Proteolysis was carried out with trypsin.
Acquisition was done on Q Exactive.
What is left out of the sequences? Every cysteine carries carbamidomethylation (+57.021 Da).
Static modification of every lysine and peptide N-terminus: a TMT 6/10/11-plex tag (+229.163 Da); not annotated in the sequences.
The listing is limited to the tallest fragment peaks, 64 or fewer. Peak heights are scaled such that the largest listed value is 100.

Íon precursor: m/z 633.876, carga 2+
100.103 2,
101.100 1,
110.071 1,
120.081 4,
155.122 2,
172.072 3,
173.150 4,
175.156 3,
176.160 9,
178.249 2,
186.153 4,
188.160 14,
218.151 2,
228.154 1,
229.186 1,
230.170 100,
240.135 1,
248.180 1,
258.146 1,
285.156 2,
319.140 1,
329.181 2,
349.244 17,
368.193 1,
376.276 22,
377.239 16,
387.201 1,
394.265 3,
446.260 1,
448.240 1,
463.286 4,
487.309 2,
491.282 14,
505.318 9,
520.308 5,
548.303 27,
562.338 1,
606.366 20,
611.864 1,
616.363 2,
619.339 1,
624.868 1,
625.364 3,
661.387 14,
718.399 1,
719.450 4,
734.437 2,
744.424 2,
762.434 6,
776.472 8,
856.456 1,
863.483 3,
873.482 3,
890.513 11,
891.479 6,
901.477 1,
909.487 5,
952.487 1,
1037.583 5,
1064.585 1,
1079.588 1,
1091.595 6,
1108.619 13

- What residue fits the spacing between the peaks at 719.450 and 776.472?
  Taking the difference yields 57.022, in agreement with glycine (G), residue mass 57.021.

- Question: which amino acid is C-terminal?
  Lysine, written K.

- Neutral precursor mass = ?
  By the relation M = (m/z − 1.00728) × 2, M is 1265.737 Da.

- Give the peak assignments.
  y1 +K = 376.28; y2 +E = 505.32; y3 +T = 606.37; y4 +I = 719.45; y5 +G = 776.47; y6 +N = 890.51; b1 +F = 377.24; b2 +N = 491.28; b3 +G = 548.30; b4 +I = 661.39; b5 +T = 762.43; b6 +E = 891.48; y2-H2O = 487.31; b5-H2O = 744.42; a1 = 349.24; a2 = 463.29; a3 = 520.31; a5 = 734.44; a6 = 863.48; parent-H2O^2 = 624.87; parent-NH3^2 = 625.36; internal NG = 172.07; internal NGI = 285.16; imm(F) = 120.08; whole tag = 230.17

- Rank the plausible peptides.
  FNGITEK
How sure: firm, 99%
Runners-up: none

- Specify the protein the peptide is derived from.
  Ubiquitin carboxyl-terminal hydrolase 39 (USP39, Q53GS9), residues 422 to 428.

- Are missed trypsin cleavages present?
  No.

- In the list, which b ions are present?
  b1, b2, b3, b4, b5 and b6.

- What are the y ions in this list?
  y1, y2, y3, y4, y5 and y6.